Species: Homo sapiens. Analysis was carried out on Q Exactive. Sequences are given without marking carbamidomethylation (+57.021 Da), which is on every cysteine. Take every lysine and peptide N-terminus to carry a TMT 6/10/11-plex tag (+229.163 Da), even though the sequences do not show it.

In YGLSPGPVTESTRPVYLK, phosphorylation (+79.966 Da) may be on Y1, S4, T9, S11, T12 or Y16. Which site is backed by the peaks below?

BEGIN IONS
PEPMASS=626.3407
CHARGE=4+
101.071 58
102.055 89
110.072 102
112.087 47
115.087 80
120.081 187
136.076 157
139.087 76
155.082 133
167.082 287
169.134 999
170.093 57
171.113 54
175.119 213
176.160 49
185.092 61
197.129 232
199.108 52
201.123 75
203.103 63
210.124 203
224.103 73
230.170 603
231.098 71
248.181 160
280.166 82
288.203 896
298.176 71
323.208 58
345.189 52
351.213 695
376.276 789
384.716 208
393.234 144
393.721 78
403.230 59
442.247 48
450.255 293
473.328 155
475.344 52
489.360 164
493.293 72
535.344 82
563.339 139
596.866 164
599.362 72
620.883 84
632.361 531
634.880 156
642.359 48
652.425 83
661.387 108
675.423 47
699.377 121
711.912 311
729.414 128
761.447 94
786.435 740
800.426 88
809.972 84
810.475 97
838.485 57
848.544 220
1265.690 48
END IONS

Ion evidence (b1 at 393.234, b2 at 450.255 and b3 at 563.339) fits S4, not Y1. Take y10 2+ at 711.912, y11 2+ at 761.447 and y12 2+ at 809.972: this evidence fits S4 and not T9. The observation of y8 2+ at 596.866, y9 2+ at 661.387 and y10 2+ at 711.912 is consistent with S4 and inconsistent with S11. It sits on S4: YGLS(ph)PGPVTESTRPVYLK.

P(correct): 0.99
Peak annotations: 102.055: immonium E, 112.087: immonium R-NH3, 136.076: immonium Y, 230.170: tag ion, 280.166: internal-PVT-H2O, 298.176: internal-PVT, 345.189: internal-STR, 376.276: y1, 393.234: b1, 442.247: internal-STRP, 450.255: b2, 489.360: y2, 535.344: a3, 563.339: b3, 596.866: y8 2+, 632.361: b4-H3PO4, 652.425: y3, 661.387: y9 2+, 711.912: y10 2+, 729.414: b5-H3PO4, 761.447: y11 2+, 786.435: b6-H3PO4, 809.972: y12 2+, 810.475: y12 2+ M+1, 838.485: y13 2+, 848.544: y5